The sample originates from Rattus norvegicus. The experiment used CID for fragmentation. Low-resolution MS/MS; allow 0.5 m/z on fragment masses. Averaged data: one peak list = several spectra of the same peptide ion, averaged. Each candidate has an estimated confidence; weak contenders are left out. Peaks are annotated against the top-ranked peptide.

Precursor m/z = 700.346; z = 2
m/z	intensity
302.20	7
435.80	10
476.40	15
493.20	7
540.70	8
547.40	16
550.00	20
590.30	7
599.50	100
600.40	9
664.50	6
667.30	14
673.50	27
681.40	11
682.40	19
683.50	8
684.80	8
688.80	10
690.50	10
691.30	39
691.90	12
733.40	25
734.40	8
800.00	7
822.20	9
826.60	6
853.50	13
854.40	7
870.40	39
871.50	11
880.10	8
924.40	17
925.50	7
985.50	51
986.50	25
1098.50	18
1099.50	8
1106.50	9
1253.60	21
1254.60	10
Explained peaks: 599.50 -> y10 2+, 985.50 -> y8, 691.30 -> p-H2O 2+, 870.40 -> y7, 986.50 -> y8 isotope, 733.40 -> y6, 1253.60 -> b11, 550.00 -> y9 2+, 1098.50 -> y9, 924.40 -> b8, 547.40 -> y5, 476.40 -> y4, 667.30 -> b6, 853.50 -> b7 or y7-NH3, 871.50 -> y7 isotope, 435.80 -> y7 2+, 1254.60 -> b11 isotope, 1106.50 -> b10-H2O, 1099.50 -> y9 isotope, 734.40 -> y6 isotope, 540.70 -> y9-H2O 2+, 590.30 -> y10-H2O 2+, 302.20 -> b3, 925.50 -> b8 isotope, 493.20 -> y8 2+
Top candidate: SDVIDHWASLEK
Probability: 0.99
Monoisotopic mass: 1398.6779 Da; Backbone bonds with an ion: 8 of 11; Taxon: Rattus norvegicus; Order not fixed by the main ion series: S1-D2, S9-E11